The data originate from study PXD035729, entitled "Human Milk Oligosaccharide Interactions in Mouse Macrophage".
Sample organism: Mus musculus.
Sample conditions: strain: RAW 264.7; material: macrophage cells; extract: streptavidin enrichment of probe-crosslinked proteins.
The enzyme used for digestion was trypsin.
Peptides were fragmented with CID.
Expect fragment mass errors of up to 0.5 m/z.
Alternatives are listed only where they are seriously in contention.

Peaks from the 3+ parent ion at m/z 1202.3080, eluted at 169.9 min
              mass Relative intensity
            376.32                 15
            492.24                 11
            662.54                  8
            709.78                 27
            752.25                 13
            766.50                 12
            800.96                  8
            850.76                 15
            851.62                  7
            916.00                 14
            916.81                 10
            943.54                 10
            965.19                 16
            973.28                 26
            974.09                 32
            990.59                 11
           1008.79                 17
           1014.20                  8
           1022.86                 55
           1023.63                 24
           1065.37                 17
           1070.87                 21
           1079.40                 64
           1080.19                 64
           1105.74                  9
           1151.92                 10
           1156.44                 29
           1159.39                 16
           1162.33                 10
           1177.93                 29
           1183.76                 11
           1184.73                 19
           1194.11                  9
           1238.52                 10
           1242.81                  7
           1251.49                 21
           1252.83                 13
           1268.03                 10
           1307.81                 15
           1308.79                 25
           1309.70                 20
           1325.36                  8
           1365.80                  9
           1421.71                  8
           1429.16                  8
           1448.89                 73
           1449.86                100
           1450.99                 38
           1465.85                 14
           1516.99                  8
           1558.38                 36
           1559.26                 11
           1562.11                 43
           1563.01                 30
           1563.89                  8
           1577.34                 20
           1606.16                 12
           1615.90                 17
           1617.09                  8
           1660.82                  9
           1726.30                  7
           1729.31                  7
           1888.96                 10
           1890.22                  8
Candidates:
1) [TMT6plex]-FDGILGMGYPHISVNNVLPVFDNLMQQK[TMT6plex] - 99%
Modified residues: a TMT 6/10/11-plex tag on the N-terminus and a TMT 6/10/11-plex tag on K28
Molecular formula: C159[13C]8H260N38[15N]2O44S2
Calculated monoisotopic mass: 3603.8988 Da
Error: +0.9 ppm
Matched intensity: 35%
Cleavages seen: 14 of 27
Stretches of unproven order: F1-D2, G3-I4, L5-Y9, P10-H11, I12-V14, P19-V20, N23-L24, M25-Q27
Fragment annotation: 376.32 y1, 492.24 b2, 662.54 b4, 709.78 b11++, 916.00 b15++, 973.28 b16++, 990.59 y6, 1022.86 b17++, 1079.40 b18++, 1105.74 y7, 1183.76 b9, 1252.83 y8, 1421.71 b24++, 1448.89 y10, 1562.11 y11, 1563.01 y11 M+1, 1660.82 y12, 1888.96 y14